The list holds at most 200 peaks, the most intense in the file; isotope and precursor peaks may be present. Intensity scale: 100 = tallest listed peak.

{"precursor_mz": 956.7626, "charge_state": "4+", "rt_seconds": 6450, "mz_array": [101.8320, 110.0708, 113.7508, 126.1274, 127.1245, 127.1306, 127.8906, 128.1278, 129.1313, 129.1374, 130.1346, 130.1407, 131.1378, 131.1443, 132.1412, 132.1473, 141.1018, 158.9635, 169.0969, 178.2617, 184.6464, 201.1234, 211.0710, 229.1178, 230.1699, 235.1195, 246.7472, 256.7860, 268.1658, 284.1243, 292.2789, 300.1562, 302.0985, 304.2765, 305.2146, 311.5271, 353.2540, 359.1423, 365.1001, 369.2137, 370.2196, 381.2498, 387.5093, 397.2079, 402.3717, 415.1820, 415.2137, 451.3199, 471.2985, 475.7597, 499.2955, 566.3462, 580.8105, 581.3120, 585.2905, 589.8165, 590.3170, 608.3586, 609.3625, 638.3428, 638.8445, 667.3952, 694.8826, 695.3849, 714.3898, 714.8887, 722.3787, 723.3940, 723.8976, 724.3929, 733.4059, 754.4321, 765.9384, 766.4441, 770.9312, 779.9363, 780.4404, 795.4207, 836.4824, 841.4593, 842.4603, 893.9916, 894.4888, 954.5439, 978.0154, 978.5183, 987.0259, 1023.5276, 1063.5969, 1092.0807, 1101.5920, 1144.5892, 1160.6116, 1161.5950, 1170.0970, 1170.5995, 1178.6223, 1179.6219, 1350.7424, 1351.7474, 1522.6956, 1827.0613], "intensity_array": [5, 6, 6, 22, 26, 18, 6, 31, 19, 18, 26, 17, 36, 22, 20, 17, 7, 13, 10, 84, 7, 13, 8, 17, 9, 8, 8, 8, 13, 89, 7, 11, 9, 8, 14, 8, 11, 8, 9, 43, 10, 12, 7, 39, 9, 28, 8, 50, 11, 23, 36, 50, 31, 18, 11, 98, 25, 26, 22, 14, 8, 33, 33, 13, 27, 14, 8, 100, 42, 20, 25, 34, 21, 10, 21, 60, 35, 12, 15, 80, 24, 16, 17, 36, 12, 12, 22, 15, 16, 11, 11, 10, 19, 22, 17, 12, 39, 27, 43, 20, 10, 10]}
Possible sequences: {"[TMTpro]-GHH[Oxidation]VAQLDPLGILDADLDSSVPADIISSTDK[TMTpro]": "70%"}
Peak annotations: 110.0708 = immonium H; 126.1274 = tag reporter; 127.1245 = tag reporter; 127.1306 = tag reporter; 128.1278 = tag reporter; 129.1313 = tag reporter; 129.1374 = tag reporter; 130.1346 = tag reporter; 130.1407 = tag reporter; 131.1378 = tag reporter; 131.1443 = tag reporter; 132.1412 = tag reporter; 132.1473 = tag reporter; 141.1018 = PA-CO internal; 169.0969 = PA internal; 201.1234 = IS internal; 229.1178 = LD internal; 268.1658 = PLG internal; 284.1243 = PAD internal; 300.1562 = LDA internal; 302.0985 = DAD internal; 305.2146 = tag ion; 381.2498 = PLGI internal; 397.2079 = PADI internal; 415.1820 = LDAD internal; 451.3199 = y1; 471.2985 = a2; 475.7597 = b6^2; 499.2955 = b2; 566.3462 = y2; 580.8105 = b8-H2O^2; 581.3120 = b8-H2O^2 isotope; 589.8165 = b8^2; 590.3170 = b8^2 isotope; 609.3625 = PLGILD internal; 638.3428 = b9^2; 638.8445 = b9^2 isotope; 667.3952 = y3; 694.8826 = b10^2; 695.3849 = b10^2 isotope; 714.3898 = b11-H2O^2; 714.8887 = b11-H2O^2 isotope; 723.3940 = b11^2; 723.8976 = b11^2 isotope; 724.3929 = b11^2 2nd isotope; 733.4059 = b4-H2O; 754.4321 = y4; 770.9312 = b12-H2O^2; 779.9363 = b12^2; 780.4404 = b12^2 isotope; 836.4824 = b13^2; 841.4593 = y5; 842.4603 = y5 isotope; 893.9916 = b14^2; 894.4888 = b14^2 isotope; 954.5439 = y6; 978.0154 = b16-H2O^2; 978.5183 = b16-H2O^2 isotope; 987.0259 = b16^2; 1063.5969 = b7; 1092.0807 = b18-H2O^2; 1144.5892 = b19^2; 1160.6116 = b8-H2O; 1161.5950 = b8-NH3; 1178.6223 = b8; 1179.6219 = b8 isotope; 1350.7424 = y10; 1351.7474 = y10 isotope

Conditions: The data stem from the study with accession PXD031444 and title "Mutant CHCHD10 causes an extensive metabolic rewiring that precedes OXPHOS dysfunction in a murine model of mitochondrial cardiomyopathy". This sample is of Mus musculus origin. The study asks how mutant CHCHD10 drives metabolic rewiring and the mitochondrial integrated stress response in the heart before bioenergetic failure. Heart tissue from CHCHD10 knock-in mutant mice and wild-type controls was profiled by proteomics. The sample: material: heart. Proteolysis: trypsin. Run on Orbitrap Fusion Lumos, fragmented with HCD.